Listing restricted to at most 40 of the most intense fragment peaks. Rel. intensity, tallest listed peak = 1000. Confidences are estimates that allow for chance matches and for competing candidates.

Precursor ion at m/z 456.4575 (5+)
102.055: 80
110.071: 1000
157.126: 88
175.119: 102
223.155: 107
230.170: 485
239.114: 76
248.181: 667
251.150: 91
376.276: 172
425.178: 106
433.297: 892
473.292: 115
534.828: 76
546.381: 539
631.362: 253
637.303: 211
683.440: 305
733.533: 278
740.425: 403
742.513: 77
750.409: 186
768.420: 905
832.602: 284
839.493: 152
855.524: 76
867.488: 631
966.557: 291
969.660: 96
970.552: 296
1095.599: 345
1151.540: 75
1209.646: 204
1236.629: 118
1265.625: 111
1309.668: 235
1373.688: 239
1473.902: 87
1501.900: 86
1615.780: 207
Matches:
#1 K(tmt)DGTHVVENVDATHIGK(tmt)	very likely, 85%
#2 (tmt)-KDGTHVVENVDATHIGK(tmt)	long shot, 15%
The peaks do not settle the modification site.
Modified residues: a TMT 6/10/11-plex tag on K1 and a TMT 6/10/11-plex tag on K17
Error: +1.2 ppm
Share of listed intensity explained: 72%
Cleavages seen: 13 of 16
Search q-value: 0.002
Protein's organism: Homo sapiens
Measured neutral mass: 2277.251 Da
Residues the ladder does not order: K1-D2, G3-T4, A12-T13
Labelled peaks under the best match: E immonium 102.055 | H immonium 110.071 | int. HI-CO 223.155 | tag ion 230.170 | int. TH 239.114 | int. HI 251.150 | y1 376.276 | int. DATH 425.178 | y2 433.297 | b2 473.292 | y3 546.381 | b4 631.362 | y4 683.440 | a5 740.425 | b5-H2O 750.409 | b5 768.420 | a6 839.493 | y6 855.524 | b6 867.488 | b7 966.557 | y7 970.552 | b8 1095.599 | b9 1209.646

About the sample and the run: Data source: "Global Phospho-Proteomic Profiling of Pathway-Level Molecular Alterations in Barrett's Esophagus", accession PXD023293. The sample originates from Homo sapiens. Conditions of this sample: material: esophageal biopsy; multiplexed: Barrett's esophagus, paired adjacent normal and non-Barrett's control biopsies. Enzymatic digestion was performed using trypsin. These spectra were measured on Q Exactive HF-X. The software merged each recognised isotope cluster into one peak at charge 1.